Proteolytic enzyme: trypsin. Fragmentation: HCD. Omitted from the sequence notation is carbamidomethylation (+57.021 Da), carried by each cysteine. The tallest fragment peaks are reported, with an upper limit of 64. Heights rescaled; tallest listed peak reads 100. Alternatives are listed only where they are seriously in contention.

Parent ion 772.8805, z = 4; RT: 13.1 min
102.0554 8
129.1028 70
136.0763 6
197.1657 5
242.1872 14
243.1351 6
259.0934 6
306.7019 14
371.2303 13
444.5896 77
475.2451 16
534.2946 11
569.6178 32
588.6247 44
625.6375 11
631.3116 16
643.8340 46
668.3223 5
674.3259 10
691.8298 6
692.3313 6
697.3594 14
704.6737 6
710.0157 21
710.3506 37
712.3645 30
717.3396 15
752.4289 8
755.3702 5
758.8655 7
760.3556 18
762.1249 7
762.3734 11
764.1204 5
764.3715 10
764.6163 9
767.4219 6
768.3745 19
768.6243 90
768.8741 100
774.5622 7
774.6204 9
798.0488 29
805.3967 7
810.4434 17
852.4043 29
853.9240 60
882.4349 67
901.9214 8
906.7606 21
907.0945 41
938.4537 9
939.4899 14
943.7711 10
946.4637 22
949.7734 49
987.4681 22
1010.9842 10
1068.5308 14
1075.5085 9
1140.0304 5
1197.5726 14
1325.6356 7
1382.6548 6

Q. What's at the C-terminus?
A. It is arginine (R).

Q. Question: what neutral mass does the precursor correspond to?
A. 3087.493 Da, obtained as 4 × (m/z − 1.00728).

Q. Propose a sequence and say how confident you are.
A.
#1 KIEYYLEEEQGPADHPSRLNQANSSGR	0.98

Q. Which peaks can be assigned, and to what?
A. y12++ 643.83, y13++ 712.36, y13+++ 475.25, y15++ 805.40, y16++ 853.92, y16+++ 569.62, y17++ 882.43, y17+++ 588.62, y18+++ 631.31, y19++ 1010.98, y19+++ 674.33, y20++ 1075.51, y20+++ 717.34, y21++ 1140.03, y21+++ 760.36, y22+++ 798.05, y23+++ 852.40, y24+++ 906.76, y25+++ 949.77, y26+++ 987.47, b2 242.19, b3 371.23, b4 534.29, b5 697.36, b6 810.44, b7 939.49, b8 1068.53, b9 1197.57, b10 1325.64, b11 1382.65, b11++ 691.83, b15++ 901.92, precursor-H2O++++ 768.37, precursor-NH3++++ 768.62, int(IE) 243.14, int(EE) 259.09, immonium E 102.06, immonium Y 136.08, b11++ M+1 692.33, precursor-NH3++++ M+1 768.87, y24+++ M+1 907.09

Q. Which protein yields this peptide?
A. Centrosomal protein of 41 kDa (CEP41, Q9BYV8), residues 309 to 335.

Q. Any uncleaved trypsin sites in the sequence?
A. 2, on the C-terminal side of K1 and R18.

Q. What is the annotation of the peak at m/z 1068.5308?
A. m/z: 1068.5308 | Ion: b8 | Description: the first 8 residues (KIEYYLEE), charge 1+